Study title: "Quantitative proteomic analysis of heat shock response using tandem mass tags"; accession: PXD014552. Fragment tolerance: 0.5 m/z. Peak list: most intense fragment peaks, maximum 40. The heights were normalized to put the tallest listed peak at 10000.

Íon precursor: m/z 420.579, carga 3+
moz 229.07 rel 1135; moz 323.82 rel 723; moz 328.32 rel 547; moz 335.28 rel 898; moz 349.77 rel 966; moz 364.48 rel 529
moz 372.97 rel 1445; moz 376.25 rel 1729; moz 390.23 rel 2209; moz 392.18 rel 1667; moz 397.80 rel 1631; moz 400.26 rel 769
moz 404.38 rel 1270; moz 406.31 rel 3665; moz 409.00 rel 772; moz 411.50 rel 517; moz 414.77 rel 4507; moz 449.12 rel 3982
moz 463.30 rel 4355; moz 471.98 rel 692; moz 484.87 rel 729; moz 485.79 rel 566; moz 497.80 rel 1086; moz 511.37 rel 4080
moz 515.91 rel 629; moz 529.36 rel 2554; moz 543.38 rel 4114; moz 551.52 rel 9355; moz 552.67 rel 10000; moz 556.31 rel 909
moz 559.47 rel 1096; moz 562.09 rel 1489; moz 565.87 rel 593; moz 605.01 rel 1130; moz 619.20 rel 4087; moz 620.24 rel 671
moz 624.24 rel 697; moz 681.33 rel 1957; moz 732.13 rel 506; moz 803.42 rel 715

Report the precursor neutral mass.
1258.715 Da. Working: subtract the proton mass 1.00728 from the m/z, then multiply by 3.

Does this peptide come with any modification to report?
Yes, modified as follows: a TMT 6/10/11-plex tag on the N-terminus and carbamidomethylation on C8.

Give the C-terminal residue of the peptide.
R = arginine.

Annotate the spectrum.
335.28  y2 +C(+57.02)R
449.12  y3 +N
562.09  y4 +I
619.20  y5 +G
732.13  y6 +L
803.42  y7 +A
229.07  b2(2+) +(+229.16)-AR
349.77  b5(2+) +ALG
406.31  b6(2+) +I
463.30  b7(2+) +N
543.38  b8(2+) +C(+57.02)
414.77  precursor-18(3+)
620.24  y5 isotope

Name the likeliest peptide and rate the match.
(+229.16)-ARALGINC(+57.02)R
Match confidence: 99%

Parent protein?
Dihydroxyacetone kinase 1 (DAK1, P54838), residues 119 to 127.